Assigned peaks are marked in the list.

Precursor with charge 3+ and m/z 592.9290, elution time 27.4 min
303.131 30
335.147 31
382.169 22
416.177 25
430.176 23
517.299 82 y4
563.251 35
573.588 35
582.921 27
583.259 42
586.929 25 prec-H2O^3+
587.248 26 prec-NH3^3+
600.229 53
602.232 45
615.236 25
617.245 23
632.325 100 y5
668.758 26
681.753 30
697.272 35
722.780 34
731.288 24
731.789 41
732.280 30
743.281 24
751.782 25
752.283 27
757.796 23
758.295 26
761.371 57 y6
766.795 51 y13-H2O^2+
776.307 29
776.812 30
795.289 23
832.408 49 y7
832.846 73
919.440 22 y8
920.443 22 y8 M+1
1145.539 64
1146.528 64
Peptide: LIQSHPESAEDLQEK, carrying an iron(III) ion in place of three protons (+52.911 Da) at an undetermined site
Chance of being right: 40%

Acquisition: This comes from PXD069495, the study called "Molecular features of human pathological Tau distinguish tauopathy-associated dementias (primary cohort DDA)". Sampled organism(s): Homo sapiens. Sample conditions: material: cerebral cortex; clinical group: Alzheimer disease; extract: sarkosyl-insoluble fraction. Enzymatic digestion was performed using trypsin. Tandem mass spectra were obtained on timsTOF Pro.